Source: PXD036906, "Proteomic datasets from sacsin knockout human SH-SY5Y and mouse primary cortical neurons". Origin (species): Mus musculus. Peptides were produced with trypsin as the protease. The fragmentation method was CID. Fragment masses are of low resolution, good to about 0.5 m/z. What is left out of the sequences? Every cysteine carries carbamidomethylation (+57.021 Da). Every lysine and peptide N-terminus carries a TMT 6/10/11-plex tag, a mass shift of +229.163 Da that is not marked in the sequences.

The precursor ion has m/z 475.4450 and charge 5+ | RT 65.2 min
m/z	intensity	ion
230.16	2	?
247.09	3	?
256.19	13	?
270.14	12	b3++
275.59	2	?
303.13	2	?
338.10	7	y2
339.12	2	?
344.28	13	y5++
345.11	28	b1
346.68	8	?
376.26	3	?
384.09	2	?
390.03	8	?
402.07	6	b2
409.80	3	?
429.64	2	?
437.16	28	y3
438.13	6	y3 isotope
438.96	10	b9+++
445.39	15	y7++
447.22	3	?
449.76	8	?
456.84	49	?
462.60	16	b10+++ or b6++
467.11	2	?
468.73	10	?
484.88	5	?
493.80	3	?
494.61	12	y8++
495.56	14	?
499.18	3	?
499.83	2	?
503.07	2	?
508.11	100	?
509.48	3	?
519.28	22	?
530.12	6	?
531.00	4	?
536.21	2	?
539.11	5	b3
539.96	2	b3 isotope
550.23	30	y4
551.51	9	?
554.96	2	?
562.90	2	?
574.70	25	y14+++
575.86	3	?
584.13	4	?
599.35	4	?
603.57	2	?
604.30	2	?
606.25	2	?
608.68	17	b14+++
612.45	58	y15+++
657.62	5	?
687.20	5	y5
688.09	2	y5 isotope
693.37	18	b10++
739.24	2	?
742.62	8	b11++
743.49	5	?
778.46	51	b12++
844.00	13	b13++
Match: DGHLDRDEFAVAMHLVYR (prob. 99%)
Calculated mass: 2372.1898 Da
Share of listed intensity explained: 54%
Cleavages seen: 12 of 17
Order not fixed by the main ion series: D5-F9, Y17-R18